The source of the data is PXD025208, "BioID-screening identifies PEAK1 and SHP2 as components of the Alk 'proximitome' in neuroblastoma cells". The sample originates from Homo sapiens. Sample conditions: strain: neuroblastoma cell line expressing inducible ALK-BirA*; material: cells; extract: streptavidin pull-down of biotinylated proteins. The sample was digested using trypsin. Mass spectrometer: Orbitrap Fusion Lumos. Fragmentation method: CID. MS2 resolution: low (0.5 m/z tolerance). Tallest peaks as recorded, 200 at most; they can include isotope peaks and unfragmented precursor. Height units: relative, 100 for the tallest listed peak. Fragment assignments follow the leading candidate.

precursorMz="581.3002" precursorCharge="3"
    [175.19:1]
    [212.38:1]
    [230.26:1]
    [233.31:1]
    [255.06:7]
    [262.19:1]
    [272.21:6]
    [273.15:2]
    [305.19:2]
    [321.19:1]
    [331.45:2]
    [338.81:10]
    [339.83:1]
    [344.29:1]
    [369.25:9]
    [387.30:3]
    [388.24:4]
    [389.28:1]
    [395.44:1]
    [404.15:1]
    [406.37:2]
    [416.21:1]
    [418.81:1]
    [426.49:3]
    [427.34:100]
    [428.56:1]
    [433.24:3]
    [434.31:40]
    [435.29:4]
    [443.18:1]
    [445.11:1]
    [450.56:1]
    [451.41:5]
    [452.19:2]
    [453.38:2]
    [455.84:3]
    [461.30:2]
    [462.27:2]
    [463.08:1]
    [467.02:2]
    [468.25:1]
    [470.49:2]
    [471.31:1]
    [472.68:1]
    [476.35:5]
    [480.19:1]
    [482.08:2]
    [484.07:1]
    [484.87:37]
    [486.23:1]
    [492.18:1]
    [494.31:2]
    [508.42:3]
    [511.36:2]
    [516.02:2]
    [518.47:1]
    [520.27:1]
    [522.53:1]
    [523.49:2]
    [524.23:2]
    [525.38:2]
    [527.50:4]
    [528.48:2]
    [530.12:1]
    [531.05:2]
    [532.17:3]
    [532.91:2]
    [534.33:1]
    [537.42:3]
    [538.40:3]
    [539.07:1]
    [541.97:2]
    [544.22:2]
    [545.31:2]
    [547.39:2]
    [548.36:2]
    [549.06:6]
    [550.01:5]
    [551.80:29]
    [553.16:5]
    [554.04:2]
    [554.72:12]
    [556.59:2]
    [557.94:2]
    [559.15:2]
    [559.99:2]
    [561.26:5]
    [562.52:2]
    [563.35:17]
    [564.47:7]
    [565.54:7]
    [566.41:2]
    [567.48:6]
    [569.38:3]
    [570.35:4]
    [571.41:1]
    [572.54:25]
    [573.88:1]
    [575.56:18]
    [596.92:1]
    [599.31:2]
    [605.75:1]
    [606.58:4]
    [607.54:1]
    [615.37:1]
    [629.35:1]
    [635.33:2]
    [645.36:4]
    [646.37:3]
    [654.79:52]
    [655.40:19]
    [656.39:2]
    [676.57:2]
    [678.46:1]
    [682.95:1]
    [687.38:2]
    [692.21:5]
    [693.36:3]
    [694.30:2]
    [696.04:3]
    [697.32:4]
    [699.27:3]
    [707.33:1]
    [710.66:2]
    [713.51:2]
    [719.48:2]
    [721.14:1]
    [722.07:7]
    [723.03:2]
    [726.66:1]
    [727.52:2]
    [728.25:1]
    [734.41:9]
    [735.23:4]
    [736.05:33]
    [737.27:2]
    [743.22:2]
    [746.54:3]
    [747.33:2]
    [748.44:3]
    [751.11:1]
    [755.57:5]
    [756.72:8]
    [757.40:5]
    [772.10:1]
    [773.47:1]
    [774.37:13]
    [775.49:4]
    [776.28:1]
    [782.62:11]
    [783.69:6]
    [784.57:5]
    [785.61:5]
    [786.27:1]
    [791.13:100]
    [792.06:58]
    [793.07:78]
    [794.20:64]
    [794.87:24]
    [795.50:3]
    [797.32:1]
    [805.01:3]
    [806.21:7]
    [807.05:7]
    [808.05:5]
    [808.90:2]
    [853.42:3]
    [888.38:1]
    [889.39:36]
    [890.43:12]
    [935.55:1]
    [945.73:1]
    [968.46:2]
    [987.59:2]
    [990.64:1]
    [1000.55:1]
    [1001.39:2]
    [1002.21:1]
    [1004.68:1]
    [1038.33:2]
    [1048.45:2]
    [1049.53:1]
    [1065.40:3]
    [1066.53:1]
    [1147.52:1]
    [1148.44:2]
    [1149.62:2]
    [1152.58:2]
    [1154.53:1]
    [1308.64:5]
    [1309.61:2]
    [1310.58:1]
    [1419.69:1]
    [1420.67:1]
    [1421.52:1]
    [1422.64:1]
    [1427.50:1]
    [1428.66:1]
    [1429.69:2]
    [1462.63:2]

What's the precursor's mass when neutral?
(m/z − 1.00728) × 3 = 1740.879 Da.

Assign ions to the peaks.
y2 +PR: 272.21
y4 +C[Methylthio]K[TMTpro]: 853.42
y4²⁺: 427.34
y5²⁺ +D: 484.87
y8 +PNE: 1308.64
y8²⁺: 654.79
b1 +[TMTpro]-E: 434.31
b3 +PN: 645.36
b4 +E: 774.37
b5 +D: 889.39
b7²⁺ +C[Methylthio]K[TMTpro]: 736.05
p-H2O³⁺: 575.56
b1 13C: 435.29
b4 13C: 775.49
b5 13C: 890.43
y8 13C: 1309.61

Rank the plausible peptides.
[TMTpro]-EPNEDC[Methylthio]K[TMTpro]PR
ID confidence: 0.99
Alternatives: -

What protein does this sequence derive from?
Catenin delta-1 (CTNND1, O60716), residues 511 to 519.

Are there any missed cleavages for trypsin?
None.

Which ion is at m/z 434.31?
It is b1 at m/z 434.31: the first residue (E), charge 1+.

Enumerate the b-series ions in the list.
b1, b3, b4, b5 and b7.